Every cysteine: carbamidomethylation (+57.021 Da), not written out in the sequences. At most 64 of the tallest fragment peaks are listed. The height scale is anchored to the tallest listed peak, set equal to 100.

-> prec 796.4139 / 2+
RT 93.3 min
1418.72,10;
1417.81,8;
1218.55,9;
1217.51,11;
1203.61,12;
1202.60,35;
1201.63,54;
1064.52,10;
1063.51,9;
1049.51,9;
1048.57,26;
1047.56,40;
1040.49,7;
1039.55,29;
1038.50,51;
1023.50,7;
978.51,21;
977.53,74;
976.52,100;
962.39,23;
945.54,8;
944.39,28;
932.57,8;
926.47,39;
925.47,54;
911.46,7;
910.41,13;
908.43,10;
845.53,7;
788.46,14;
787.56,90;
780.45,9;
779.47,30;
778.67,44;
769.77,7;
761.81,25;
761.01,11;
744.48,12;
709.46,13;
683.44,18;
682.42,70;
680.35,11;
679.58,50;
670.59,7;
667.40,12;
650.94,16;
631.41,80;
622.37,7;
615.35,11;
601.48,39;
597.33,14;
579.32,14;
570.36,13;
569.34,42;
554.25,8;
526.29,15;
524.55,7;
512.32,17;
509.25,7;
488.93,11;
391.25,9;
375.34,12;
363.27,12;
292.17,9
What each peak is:
* 375.34 = y3
* 512.32 = y4
* 569.34 = y5
* 682.42 = y6
* 925.47 = y8
* 1038.50 = y9
* 1201.63 = y10
* 601.48 = y10++
* 650.94 = y11++
* 679.58 = y12++
* 761.01 = y13++
* 292.17 = b3
* 391.25 = b4
* 554.25 = b5
* 667.40 = b6
* 910.41 = b8
* 1023.50 = b9
* 1217.51 = b11
* 1417.81 = b13
* 709.46 = b13++
* 908.43 = y8-NH3
* 670.59 = y12-H2O++
* 1063.51 = b10-NH3
* 363.27 = a4
* 526.29 = a5
* 787.56 = parent-H2O++
* 570.36 = y5 13C
* 683.44 = y6 13C
* 911.46 = b8 13C
* 926.47 = y8 13C
* 1039.55 = y9 13C
* 1202.60 = y10 13C
* 1218.55 = b11 13C
Leading candidate: AYGVYLQDLGHSLR, confident
Formula: C72H110N20O21
Backbone bonds with an ion: 11 of 13
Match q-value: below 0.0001
Precursor neutral mass: 1590.813 Da
Order taken from the database: Q7-D8, S12-L13

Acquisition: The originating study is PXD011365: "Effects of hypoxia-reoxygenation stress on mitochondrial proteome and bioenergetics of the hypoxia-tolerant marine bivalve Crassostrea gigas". The sample was prepared from Magallana gigas. Gill mitochondria isolated; total proteins separated by 1D PAGE and in-gel trypsin digested (LTQ Orbitrap Classic), or phosphoproteins enriched with Pro-Q Diamond, short 1D PAGE cleanup, in-gel digestion, StageTips; C18 nanoLC, data-dependent CID MS/MS on LTQ Orbitrap Velos. Sample details: material: gill mitochondria; extract: phosphoprotein-enriched mitochondrial proteins. Protease used: trypsin. Fragmentation was carried out by CID. Fragment m/z values are accurate only to about 0.5.